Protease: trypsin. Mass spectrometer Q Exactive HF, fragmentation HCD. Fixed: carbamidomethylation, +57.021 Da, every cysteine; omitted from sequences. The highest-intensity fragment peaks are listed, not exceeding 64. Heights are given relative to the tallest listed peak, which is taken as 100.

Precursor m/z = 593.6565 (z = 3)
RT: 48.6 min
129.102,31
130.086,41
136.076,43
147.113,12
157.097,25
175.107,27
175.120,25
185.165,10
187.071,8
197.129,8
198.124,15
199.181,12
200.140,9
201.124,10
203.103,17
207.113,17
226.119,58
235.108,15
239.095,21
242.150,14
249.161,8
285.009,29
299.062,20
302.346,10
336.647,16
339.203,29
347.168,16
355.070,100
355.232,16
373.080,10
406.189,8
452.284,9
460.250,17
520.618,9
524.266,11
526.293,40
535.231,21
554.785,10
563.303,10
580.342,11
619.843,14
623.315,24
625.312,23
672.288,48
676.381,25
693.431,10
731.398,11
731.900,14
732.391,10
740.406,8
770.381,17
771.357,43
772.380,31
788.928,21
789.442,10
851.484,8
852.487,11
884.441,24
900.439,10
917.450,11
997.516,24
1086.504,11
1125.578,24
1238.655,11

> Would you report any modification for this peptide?
None.

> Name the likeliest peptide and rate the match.
#1 TTPQLIQLLVHECAR (confident, 99%)

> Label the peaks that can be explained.
a(2) (175.107); y(1) (175.120); b(2) (203.103); y(5)²⁺ (336.647); PQL internal (339.203); QLI internal (355.232); y(3) (406.189); PQLI internal (452.284); b(5)-NH3 (524.266); y(13)³⁺ (526.293); y(4) (535.231); y(9)-NH3²⁺ (554.785); y(9)²⁺ (563.303); PQLIQ internal (580.342); y(10)²⁺ (619.843); y(5) (672.288); y(11)²⁺ (676.381); PQLIQL internal (693.431); y(12)-H2O²⁺ (731.398); y(12)-NH3²⁺ (731.900); y(12)²⁺ (740.406); y(6) (771.357); y(13)²⁺ (788.928); y(7) (884.441); y(8) (997.516); y(9) (1125.578); y(10) (1238.655)